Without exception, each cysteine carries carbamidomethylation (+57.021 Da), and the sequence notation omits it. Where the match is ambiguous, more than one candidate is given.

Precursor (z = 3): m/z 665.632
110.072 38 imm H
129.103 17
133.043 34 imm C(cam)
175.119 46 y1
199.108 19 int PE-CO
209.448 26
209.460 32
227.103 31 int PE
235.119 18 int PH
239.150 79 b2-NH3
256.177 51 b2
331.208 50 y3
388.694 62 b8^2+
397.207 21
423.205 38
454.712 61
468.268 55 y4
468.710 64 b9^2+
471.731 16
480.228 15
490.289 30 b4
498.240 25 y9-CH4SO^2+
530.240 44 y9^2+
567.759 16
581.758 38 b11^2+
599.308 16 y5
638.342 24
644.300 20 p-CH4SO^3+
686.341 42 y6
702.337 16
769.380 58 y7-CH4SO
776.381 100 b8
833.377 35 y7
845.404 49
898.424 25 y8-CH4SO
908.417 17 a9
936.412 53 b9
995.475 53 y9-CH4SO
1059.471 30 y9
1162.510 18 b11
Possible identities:
#1 VRPHGGGDCPEM[Oxidation]SMHGVR	0.80
#2 VRPHGGGDCPEMSM[Oxidation]HGVR	0.15
Precursor neutral mass: 1993.874 Da

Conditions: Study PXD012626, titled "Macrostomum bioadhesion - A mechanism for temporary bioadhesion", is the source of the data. The sample was taken from Macrostomum lignano. The sample: strain: DV1; material: tail tissue; extract: deglycosylated. Protease used: trypsin. The instrument in this experiment was Q Exactive; ions were fragmented by HCD.